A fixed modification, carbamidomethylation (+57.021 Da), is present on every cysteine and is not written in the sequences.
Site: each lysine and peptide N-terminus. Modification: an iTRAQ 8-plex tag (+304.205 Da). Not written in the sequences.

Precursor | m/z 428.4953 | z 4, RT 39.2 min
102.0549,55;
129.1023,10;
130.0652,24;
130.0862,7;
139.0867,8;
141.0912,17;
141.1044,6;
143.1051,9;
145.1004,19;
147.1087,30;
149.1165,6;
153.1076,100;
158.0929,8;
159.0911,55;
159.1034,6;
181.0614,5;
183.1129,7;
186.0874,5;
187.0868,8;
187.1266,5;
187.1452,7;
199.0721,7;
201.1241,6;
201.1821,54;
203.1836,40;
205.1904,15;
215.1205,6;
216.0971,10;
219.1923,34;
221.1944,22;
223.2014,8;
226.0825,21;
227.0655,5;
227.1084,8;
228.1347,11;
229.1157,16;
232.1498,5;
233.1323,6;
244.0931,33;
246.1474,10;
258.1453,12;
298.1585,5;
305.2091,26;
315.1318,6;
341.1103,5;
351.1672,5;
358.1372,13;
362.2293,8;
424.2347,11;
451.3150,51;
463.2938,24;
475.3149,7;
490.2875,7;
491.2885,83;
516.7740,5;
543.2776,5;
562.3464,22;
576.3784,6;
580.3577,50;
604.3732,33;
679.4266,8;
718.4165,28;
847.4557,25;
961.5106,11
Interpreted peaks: [(102.05, "E immonium"), (159.09, "W immonium"), (305.21, "cleaved tag"), (424.23, "precursor-NH3++++"), (451.32, "y1+"), (463.29, "a1+"), (491.29, "b1+"), (562.35, "y2-H2O+"), (576.38, "a2+"), (580.36, "y2+"), (604.37, "b2+"), (679.43, "y3+"), (718.42, "b3+"), (847.46, "b4+"), (961.51, "b5+")]
Assignment: WLNENAVEK (high, 99%)
Modifications: only the fixed ones | Chemical formula: C63[13C]14H123N19[15N]2O22 | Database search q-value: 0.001 | Observed mass: 1709.952 Da | Order not shown by the fragments: none

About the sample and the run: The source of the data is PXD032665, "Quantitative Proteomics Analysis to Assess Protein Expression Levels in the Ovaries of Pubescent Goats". Species: Capra hircus. For digestion, trypsin was used. Data acquired on Q Exactive HF.